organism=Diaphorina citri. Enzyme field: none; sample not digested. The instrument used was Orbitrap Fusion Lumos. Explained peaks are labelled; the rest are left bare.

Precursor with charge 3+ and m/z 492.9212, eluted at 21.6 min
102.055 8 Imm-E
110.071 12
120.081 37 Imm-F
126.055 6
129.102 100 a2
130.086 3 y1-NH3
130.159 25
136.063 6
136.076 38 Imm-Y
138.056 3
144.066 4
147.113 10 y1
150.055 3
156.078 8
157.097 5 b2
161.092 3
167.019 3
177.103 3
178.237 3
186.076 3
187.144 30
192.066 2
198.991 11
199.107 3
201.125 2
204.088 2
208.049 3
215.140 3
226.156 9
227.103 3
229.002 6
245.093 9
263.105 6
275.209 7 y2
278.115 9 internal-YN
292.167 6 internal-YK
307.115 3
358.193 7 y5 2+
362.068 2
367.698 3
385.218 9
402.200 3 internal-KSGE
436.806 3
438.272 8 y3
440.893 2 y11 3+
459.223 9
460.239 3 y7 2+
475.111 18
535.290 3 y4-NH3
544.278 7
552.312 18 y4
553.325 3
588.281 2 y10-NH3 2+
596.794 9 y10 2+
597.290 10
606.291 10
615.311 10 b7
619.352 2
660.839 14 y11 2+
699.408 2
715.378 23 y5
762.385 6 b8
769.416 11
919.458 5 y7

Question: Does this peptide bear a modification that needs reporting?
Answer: No, nothing to report.

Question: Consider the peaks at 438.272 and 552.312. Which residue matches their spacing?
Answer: Here the gap is 114.040, a match for asparagine (N) with its residue mass of 114.043.

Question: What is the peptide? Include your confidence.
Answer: GVKSGEGFYNYKK
Estimated probability: 99%
Lower-ranked matches: none